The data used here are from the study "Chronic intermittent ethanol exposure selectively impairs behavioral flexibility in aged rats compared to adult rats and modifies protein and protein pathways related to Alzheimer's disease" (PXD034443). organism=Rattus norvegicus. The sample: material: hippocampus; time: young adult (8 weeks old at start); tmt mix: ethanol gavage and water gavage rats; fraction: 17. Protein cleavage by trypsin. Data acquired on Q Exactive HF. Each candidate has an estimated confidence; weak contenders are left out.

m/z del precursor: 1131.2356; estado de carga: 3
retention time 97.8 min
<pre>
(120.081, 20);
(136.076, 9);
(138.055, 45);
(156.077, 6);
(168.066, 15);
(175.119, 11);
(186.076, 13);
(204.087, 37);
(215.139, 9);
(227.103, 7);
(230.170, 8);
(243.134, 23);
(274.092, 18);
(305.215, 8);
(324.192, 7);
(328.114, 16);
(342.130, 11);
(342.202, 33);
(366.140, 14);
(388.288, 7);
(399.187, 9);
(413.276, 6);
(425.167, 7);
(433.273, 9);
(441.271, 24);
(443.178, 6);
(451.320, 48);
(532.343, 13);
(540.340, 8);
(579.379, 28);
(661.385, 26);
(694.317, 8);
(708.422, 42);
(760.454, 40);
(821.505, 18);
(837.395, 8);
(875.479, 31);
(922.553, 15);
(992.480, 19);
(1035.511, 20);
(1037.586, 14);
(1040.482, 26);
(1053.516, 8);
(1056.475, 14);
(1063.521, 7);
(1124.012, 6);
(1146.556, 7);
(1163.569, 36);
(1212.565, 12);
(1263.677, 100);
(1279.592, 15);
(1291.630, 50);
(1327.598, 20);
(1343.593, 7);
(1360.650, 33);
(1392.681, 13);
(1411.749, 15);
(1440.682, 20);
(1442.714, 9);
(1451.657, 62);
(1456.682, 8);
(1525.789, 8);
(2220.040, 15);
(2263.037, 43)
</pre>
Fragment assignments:
y8	1263.68
y1	451.32
y3	708.42
b3	342.20
y2	579.38
b4	441.27
b2	243.13
imm F	120.08
y4	821.51
y5	922.55
y6	1037.59
int. PED	342.13
a2	215.14
imm Y	136.08
b5	540.34
cleaved tag	305.22
b3-H2O	324.19
int. PEDT	443.18
a4	413.28
Potential peptides: {"ELVVVYGTTENSPVTFMNFPEDTLEQK[TMTpro]": "90%"}
Modifications: a TMTpro tag on K27
Theoretical neutral mass: 3390.6866 Da
Precursor mass error: -0.5 ppm
Residues the ladder does not order: E1-L2, Y6-F19, P20-E21